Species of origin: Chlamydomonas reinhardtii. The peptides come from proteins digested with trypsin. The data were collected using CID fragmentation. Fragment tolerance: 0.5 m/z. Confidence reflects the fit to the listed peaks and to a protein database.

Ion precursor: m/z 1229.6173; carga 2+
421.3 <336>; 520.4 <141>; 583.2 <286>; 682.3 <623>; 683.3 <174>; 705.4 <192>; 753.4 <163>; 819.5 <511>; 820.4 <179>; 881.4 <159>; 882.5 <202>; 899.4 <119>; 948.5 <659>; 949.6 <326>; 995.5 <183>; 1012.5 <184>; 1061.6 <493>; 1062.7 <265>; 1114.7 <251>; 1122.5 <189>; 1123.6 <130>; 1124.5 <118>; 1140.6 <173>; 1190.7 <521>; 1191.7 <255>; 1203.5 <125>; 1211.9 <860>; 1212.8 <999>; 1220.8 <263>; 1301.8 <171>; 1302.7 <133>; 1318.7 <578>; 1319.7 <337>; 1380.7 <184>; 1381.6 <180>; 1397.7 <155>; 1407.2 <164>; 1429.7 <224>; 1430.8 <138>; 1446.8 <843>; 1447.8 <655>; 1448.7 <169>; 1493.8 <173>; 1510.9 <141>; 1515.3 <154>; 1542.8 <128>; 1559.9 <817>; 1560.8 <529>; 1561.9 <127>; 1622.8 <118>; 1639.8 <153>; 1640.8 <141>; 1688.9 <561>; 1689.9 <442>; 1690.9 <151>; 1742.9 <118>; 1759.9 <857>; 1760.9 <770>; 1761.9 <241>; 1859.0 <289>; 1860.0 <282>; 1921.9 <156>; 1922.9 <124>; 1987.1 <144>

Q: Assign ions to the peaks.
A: y3 (421.3), y4 (520.4), b5-NH3 (583.2), b6-NH3 (682.3), b6-NH3 13C (683.3), y6 (705.4), b7-NH3 (753.4), y7 (819.5), y7 13C (820.4), b8-H2O (881.4), b8-NH3 (882.5), b8 (899.4), y8 (948.5), y8 13C (949.6), b9-NH3 (995.5), b9 (1012.5), y9 (1061.6), y9 13C (1062.7), b10-H2O (1122.5), b10 (1140.6), y10 (1190.7), y10 13C (1191.7), p-H2O^2 (1220.8), y11-NH3 (1301.8), y11-NH3 13C (1302.7), y11 (1318.7), y11 13C (1319.7), b12-NH3 (1380.7), b12-NH3 13C (1381.6), b12 (1397.7), y12-NH3 (1429.7), y12-NH3 13C (1430.8), y12 (1446.8), y12 13C (1447.8), b13-NH3 (1493.8), b13 (1510.9), y13-NH3 (1542.8), y13 (1559.9), y13 13C (1560.8), b14-NH3 (1622.8), b14 (1639.8), b14 13C (1640.8), y14 (1688.9), y14 13C (1689.9), y15-NH3 (1742.9), y15 (1759.9), y15 13C (1760.9), y16 (1859.0), y16 13C (1860.0), b17-NH3 (1921.9), b17-NH3 13C (1922.9), y17 (1987.1)

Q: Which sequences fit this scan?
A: {"QSQQQVAELQQELENNAVVFR": "99%"}

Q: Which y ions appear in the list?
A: y3, y4, y6, y7, y8, y9, y10, y11, y12, y13, y14, y15, y16 and y17.

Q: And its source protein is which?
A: Uncharacterized protein (CHLRE_03g170500v5, A0A2K3DX12), residues 132 to 152.

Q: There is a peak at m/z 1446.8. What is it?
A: The signal at m/z 1446.8 is annotated y12: the last 12 residues (QQELENNAVVFR), charge 1+.

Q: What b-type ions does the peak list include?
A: b8, b9, b10, b12, b13 and b14.